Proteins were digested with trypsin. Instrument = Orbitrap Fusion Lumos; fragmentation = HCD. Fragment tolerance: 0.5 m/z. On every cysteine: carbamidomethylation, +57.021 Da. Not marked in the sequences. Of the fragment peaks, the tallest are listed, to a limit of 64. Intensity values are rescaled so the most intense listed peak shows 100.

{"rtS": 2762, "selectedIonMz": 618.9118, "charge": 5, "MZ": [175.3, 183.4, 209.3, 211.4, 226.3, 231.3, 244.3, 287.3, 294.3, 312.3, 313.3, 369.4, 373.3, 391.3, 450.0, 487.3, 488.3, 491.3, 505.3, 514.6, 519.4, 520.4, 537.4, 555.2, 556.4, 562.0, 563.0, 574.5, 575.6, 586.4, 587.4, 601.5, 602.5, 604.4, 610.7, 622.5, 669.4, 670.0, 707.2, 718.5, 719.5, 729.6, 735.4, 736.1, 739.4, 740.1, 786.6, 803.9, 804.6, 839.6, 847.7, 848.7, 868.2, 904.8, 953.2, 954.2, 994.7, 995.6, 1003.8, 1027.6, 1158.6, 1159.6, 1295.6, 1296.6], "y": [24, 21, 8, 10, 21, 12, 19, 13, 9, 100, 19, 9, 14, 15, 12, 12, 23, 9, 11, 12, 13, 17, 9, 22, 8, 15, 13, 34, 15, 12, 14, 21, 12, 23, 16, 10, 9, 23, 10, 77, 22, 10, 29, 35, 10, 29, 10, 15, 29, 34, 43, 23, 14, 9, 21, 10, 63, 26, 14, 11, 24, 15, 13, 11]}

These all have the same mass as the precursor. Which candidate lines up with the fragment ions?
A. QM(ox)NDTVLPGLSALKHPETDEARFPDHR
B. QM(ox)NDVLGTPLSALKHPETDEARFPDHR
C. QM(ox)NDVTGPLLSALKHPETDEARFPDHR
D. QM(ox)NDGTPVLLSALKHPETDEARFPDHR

Selected: B, QM(ox)NDVLGTPLSALKHPETDEARFPDHR. Matched b and y ions by option: 13 for A, 16 for B, 14 for C and 14 for D.

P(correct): 0.99
Ion assignments: 175.3: y(1), 294.3: y(2)-H2O, 312.3: y(2), 373.3: b(3)-NH3, 450.0: y(7)^2+, 487.3: b(4)-H2O, 488.3: b(4)-NH3, 505.3: b(4), 514.6: y(8)^2+, 586.4: b(5)-H2O, 604.4: b(5), 622.5: y(10)^2+ or b(12)^2+, 735.4: y(12)^2+, 803.9: y(13)^2+, 868.2: y(14)^2+, 994.7: y(17)-H2O^2+, 1003.8: y(17)^2+, 1027.6: y(8)